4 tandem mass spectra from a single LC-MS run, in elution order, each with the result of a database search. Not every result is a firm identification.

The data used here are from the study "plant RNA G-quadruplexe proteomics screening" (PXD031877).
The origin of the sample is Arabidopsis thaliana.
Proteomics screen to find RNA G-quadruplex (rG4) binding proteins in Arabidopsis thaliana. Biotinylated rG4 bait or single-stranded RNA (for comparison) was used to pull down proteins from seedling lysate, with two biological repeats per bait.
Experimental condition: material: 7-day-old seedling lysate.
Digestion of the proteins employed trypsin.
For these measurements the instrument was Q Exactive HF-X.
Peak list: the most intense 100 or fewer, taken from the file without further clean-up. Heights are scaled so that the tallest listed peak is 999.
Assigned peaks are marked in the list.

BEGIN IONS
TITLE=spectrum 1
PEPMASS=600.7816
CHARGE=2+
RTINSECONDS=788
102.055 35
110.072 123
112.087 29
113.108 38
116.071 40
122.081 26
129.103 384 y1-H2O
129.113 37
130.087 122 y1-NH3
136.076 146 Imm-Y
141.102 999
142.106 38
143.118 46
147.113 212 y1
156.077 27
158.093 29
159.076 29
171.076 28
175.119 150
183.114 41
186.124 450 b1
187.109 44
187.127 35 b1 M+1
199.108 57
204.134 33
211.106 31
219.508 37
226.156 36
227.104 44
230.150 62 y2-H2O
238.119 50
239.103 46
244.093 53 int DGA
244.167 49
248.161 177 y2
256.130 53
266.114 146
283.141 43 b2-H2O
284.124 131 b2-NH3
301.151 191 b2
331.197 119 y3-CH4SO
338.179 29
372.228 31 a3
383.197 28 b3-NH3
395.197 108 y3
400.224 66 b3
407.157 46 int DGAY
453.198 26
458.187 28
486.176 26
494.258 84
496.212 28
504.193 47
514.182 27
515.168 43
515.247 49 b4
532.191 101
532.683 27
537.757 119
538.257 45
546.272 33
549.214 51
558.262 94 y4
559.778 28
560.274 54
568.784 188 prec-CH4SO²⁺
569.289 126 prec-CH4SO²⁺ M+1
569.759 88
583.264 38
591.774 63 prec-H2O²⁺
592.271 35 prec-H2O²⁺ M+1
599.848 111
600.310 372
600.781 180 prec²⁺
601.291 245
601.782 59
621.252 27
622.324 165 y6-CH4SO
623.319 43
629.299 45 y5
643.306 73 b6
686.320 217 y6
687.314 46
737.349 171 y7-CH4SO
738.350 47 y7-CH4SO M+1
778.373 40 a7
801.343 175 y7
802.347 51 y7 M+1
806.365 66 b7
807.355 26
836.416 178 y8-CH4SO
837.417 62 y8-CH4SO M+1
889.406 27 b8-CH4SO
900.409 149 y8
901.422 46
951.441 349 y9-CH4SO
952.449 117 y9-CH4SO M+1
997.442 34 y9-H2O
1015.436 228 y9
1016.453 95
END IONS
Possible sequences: {"[Carbamidomethyl]-KDVDGAYM[Oxidation]TK": 0.85, "K[Carbamidomethyl]DVDGAYM[Oxidation]TK": 0.05}
Localization is not certain.
Molecular formula: C50H81N13O19S
Precursor mass error: -0.5 ppm
Share of listed intensity explained: 55%
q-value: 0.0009
Organism: Homo sapiens
Order not shown by the fragments: none

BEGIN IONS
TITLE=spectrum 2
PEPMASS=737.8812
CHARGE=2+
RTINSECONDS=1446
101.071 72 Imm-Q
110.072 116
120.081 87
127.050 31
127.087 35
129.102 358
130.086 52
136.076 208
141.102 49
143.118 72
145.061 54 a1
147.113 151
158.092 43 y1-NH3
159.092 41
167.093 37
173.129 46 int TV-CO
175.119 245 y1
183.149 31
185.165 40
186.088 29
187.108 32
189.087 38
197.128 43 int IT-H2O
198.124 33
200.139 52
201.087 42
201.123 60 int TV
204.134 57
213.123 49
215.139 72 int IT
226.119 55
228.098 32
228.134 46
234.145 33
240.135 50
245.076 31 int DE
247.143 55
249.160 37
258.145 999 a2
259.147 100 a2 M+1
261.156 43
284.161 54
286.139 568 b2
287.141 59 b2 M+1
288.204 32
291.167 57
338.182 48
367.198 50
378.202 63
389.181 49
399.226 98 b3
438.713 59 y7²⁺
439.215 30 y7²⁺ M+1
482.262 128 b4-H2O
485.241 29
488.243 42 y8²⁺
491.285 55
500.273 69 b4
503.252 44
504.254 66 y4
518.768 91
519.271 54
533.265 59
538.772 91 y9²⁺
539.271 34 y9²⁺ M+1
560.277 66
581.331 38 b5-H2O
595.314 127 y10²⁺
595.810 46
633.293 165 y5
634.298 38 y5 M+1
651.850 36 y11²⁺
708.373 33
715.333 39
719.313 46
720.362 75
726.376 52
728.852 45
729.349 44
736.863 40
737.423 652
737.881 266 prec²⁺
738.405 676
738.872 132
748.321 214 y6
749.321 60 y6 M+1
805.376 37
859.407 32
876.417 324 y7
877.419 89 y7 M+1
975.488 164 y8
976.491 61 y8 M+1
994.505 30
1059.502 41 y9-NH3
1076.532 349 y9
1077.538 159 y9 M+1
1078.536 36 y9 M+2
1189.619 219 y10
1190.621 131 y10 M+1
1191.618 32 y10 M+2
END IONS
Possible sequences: {"[Carbamidomethyl]-DIITVKDEQNSR": 0.65, "D[Carbamidomethyl]IITVKDEQNSR": 0.20}
Localization is not certain.
Organism: Arabidopsis thaliana

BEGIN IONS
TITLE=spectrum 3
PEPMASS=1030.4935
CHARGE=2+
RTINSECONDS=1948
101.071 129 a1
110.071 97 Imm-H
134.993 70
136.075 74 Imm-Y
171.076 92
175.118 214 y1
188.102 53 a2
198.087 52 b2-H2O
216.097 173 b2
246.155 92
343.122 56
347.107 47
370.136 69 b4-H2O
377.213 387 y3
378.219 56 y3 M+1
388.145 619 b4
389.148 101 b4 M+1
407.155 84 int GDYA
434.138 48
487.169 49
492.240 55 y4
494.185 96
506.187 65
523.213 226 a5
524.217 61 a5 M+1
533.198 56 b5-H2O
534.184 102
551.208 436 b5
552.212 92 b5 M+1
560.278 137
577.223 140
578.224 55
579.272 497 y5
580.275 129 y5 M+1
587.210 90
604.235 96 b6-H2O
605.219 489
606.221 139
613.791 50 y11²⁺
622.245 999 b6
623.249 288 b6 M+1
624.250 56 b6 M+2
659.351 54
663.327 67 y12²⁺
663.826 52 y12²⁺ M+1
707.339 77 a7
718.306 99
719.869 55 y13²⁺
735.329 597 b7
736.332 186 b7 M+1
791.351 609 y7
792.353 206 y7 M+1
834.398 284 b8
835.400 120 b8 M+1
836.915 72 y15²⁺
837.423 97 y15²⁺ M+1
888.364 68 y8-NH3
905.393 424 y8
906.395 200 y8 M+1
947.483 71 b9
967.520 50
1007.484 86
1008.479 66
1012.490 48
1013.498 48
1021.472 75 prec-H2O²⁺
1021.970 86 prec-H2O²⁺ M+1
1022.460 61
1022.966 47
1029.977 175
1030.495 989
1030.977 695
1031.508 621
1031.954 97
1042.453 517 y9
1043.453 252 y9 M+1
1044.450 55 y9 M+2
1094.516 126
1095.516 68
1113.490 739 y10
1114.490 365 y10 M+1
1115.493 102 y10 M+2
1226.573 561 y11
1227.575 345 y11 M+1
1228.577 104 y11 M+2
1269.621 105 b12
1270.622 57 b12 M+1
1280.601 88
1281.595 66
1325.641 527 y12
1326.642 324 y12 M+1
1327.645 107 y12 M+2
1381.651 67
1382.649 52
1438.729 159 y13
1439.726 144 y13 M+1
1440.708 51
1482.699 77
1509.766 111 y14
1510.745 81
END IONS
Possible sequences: {"[Carbamidomethyl]-ASGDYAIVIAHNPDSDTTR": 0.25}

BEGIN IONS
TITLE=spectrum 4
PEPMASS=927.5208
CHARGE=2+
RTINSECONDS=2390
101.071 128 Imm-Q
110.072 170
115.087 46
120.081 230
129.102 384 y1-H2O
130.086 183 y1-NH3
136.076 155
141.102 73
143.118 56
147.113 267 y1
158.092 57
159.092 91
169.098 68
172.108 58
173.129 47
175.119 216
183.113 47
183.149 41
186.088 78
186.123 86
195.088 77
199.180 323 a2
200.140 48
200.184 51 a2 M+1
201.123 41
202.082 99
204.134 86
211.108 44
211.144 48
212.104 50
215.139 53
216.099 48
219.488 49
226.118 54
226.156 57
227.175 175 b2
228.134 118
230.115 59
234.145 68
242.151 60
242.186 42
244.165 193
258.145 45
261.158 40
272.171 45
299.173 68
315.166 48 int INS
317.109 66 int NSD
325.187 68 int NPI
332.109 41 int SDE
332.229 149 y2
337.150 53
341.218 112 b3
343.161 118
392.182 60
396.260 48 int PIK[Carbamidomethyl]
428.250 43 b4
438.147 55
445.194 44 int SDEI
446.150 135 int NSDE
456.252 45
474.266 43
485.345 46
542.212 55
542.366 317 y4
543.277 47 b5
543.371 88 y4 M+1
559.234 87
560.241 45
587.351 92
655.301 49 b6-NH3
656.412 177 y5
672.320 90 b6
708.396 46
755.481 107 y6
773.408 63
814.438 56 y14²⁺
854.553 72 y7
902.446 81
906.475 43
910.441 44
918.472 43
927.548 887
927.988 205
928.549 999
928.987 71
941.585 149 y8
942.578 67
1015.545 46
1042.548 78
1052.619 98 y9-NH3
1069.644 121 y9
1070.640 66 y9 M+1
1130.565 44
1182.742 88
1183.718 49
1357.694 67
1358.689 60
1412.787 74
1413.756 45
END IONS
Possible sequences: {"IINSDEIQSVVNPIK[Carbamidomethyl]K": 0.70, "IINSDEIQSVVNPIKK[Carbamidomethyl]": 0.05}
Localization is not certain.